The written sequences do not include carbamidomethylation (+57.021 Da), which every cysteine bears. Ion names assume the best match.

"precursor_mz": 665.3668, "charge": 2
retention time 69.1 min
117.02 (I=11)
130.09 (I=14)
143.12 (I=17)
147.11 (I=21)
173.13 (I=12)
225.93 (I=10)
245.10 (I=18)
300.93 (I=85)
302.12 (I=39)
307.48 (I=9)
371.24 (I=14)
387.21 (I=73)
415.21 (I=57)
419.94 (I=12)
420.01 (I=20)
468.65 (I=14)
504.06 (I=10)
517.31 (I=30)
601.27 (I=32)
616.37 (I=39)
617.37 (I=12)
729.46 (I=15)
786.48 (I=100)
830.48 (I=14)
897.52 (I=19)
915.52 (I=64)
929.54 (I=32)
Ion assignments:
786.48: y7
387.21: a4
915.52: y8
415.21: b4
616.37: y5
302.12: b3
601.27: b6
517.31: y4
147.11: y1
897.52: y8-H2O
245.10: b2
729.46: y6
130.09: y1-NH3
371.24: y3-NH3
What it could be:
  FN[Ammonia-loss]GIEGLVEQLK - likely, 75%

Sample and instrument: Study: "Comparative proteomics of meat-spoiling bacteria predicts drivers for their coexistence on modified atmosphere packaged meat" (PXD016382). Conditions of this sample: material: bacterial cells; medium: meat simulation medium; time: exponential growth phase. The digest was prepared with trypsin. Spectra were recorded on Q Exactive HF-X using HCD fragmentation.